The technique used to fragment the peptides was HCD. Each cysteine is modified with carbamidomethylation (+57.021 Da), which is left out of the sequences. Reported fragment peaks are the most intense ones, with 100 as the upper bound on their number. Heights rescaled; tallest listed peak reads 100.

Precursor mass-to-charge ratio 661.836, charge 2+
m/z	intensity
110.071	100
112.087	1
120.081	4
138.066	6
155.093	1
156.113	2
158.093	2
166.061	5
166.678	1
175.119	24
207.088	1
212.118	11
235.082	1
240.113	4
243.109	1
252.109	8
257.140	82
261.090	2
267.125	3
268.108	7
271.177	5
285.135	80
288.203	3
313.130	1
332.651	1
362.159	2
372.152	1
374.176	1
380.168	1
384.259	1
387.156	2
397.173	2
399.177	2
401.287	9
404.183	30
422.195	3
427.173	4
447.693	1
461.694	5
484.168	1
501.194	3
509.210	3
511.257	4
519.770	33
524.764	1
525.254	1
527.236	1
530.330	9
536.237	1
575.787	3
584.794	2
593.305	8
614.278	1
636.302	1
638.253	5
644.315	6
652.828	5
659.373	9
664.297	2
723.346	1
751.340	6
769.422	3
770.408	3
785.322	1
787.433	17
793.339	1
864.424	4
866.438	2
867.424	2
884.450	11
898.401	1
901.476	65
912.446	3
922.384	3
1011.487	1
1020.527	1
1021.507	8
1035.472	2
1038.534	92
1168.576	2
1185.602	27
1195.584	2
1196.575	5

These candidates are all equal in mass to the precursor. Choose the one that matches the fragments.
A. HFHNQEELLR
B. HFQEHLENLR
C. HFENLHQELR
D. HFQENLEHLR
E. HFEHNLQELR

A fits best. In terms of matched b and y ions, the counts are 21 for A, 8 for B, 8 for C, 9 for D and 8 for E.

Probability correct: 99%
Ions assigned: 110.071 imm. H, 1038.534 y8, 257.140 a2, 285.135 b2, 901.476 y7, 519.770 y8++, 404.183 b3-H2O, 1185.602 y9, 175.119 y1, 787.433 y6, 884.450 y7-NH3, 530.330 y4, 401.287 y3, 659.373 y5, 593.305 y9++, 1021.507 y8-NH3, 252.109 int. HN, 461.694 b7++, 652.828 p-H2O++, 271.177 y2-NH3, 120.081 imm. F, 511.257 y8-NH3++, 922.384 b7, 769.422 y6-H2O, 770.408 y6-NH3, 267.125 b2-H2O, 509.210 int. HNQE, 422.195 b3, 288.203 y2, 501.194 int. NQEE, 1168.576 y9-NH3, 399.177 int. FHN, 158.093 y1-NH3, 397.173 b6++, 1035.472 b8, 664.297 b5, 584.794 y9-NH3++, 1020.527 y8-H2O, 112.087 imm. R-NH3, 243.109 int. NQ, 793.339 b6, 380.168 int. HNQ, 536.237 b4, 372.152 int. NQE, 384.259 y3-NH3, 636.302 a5, 527.236 int. FHNQ, 332.651 b5++